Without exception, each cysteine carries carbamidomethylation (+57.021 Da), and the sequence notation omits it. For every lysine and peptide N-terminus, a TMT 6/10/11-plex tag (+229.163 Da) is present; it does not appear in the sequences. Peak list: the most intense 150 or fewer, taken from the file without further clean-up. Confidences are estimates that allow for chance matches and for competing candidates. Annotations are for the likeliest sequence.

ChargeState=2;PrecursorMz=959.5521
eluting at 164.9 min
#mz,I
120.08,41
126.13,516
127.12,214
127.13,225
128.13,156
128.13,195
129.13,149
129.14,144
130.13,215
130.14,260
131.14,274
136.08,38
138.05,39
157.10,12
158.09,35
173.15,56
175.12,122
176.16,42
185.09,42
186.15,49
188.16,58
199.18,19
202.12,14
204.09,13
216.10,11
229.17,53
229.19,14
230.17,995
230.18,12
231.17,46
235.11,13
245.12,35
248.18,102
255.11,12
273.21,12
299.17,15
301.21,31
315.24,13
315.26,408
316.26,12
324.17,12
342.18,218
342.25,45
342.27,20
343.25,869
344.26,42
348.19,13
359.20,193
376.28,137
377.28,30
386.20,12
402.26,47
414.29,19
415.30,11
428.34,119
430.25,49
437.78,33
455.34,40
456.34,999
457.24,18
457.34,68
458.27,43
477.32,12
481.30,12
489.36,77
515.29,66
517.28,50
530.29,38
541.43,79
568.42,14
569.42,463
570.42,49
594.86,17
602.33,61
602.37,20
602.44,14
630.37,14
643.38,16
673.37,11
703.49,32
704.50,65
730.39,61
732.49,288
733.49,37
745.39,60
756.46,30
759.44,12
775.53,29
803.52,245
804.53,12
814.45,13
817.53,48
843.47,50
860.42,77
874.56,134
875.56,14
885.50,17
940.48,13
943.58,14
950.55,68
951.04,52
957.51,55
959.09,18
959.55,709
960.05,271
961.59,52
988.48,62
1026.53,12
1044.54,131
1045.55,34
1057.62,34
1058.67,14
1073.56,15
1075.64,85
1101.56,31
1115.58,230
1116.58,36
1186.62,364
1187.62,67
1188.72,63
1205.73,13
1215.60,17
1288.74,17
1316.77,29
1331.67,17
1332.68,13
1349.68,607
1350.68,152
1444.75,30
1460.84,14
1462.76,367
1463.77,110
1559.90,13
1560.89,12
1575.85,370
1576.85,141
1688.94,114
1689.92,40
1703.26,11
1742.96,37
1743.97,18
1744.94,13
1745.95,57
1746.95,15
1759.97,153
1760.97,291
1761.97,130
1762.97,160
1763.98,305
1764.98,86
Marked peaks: y1 = 376.28; y2 = 489.36; y3 = 602.44; y4 = 703.49; y5 = 817.53; y7 = 1058.67; y9 = 1288.74; b1 = 301.21; b2 = 430.25; b3 = 517.28; b4 = 630.37; b5 = 745.39; b6 = 860.42; b7 = 988.48; b8 = 1101.56; b9 = 1215.60; a1 = 273.21; a4 = 602.37; a8 = 1073.56; a9 = 1187.62; precursor-H2O++ = 950.55; precursor++ = 959.55; intact tag = 230.17; reporter ion = 126.13; reporter ion = 127.12; reporter ion = 127.13; reporter ion = 128.13; reporter ion = 128.13; reporter ion = 129.13; reporter ion = 129.14; reporter ion = 130.13; reporter ion = 130.14; reporter ion = 131.14; intact tag M+1 = 231.17; y1 M+1 = 377.28; precursor-H2O++ M+1 = 951.04; precursor++ M+1 = 960.05
Rank 1: AESIDDQLNTLLK
Estimated confidence: high, 90%
PTMs: only the fixed ones; Monoisotopic mass: 1917.0825 Da; Precursor mass error: +3.7 ppm; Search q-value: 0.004; Protein match: Poly(A) RNA polymerase, mitochondrial (MTPAP, Q9NVV4); Residues: 183-195; Termini: one end was not made by the enzyme
Probable co-eluting peptide: LLIYAASNLESGIPAR, 2+, precursor 959.05. Ions: y1 = 175.12; b2 = 456.34; b3 = 569.42; b4 = 732.49; b5 = 803.52; b6 = 874.56; b7 = 961.59; b8 = 1075.64; b9 = 1188.72

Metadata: Organism of origin: Homo sapiens. Sample conditions: material: lung tissue; clinical group: never-smoker lung adenocarcinoma without EGFR or ALK alteration; extract: tryptic peptides, high-pH reversed-phase fraction, global proteome; fraction: 13. Digest: trypsin. Setup: Q Exactive, HCD.